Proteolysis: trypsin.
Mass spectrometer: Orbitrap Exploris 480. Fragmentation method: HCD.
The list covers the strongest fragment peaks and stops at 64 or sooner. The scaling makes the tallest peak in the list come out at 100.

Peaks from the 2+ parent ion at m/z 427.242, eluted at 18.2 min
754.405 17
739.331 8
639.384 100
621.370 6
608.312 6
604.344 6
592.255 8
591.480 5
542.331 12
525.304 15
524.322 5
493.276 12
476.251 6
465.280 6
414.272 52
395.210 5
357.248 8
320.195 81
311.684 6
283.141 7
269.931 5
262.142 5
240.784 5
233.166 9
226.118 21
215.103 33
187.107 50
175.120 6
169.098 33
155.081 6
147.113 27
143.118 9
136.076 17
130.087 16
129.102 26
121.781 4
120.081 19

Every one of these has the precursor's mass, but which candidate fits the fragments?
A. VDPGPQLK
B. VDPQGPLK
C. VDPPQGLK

Answer: B
b and y ions that find a matching peak: 6 for A, 8 for B and 6 for C.

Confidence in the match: almost certain, 99%
Explained peaks: y1-H2O (129.102); y1-NH3 (130.087); y1 (147.113); int(GP) (155.081); a2 (187.107); b2 (215.103); int(PQ) (226.118); int(PQG) (283.141); y6-NH3++ (311.684); y6++ (320.195); y3 (357.248); y4 (414.272); int(PQGPL) (493.276); y5-NH3 (525.304); y5 (542.331); y6 (639.384); y7 (754.405)